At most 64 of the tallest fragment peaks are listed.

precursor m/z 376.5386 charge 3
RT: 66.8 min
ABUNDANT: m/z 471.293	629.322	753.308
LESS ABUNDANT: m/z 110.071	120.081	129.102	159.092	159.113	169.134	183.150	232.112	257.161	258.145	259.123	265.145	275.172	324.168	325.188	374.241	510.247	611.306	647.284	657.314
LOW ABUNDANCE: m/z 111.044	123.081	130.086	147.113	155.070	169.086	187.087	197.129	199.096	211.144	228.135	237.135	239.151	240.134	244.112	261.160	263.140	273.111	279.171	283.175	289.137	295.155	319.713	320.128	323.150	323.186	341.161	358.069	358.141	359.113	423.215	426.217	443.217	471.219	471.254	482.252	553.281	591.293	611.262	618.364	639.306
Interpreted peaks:
147.11 → y1 +K
275.17 → y2 +Q
374.24 → y3 +V
471.29 → y4 +P
618.36 → y5 +F
471.25 → y7 2+ +HW
324.17 → b3 +SVH
510.25 → b4 +W
657.31 → b5 +F
129.10 → y1-H2O
130.09 → y1-NH3
257.16 → y2-H2O
258.15 → y2-NH3
639.31 → b5-H2O
159.11 → a2
482.25 → a4
629.32 → a5
169.13 → internal-PV-CO
197.13 → internal-PV
228.14 → internal-VQ
237.14 → internal-VH
325.19 → internal-PVQ
423.22 → internal-VHW
110.07 → H immonium
120.08 → F immonium
159.09 → W immonium
What it could be:
* SVHWFPVQK, high
Modifications: none
Formula: C55H78N14O12
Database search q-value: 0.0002
Source protein: SRR1-like protein (SRRD, Q9UH36)
Location: 294-302
Stretches of unproven order: S1-V2

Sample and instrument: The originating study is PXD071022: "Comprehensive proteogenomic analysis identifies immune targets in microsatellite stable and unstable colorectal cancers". organism=Homo sapiens. The sample: material: primary tumor tissue (colon); clinical group: gastrointestinal stromal tumor; extract: HLA class I peptides (W6/32 immunoprecipitation). Keep in mind that nobody digested this sample with a protease before measuring it. Tandem mass spectra were obtained on Orbitrap Ascend.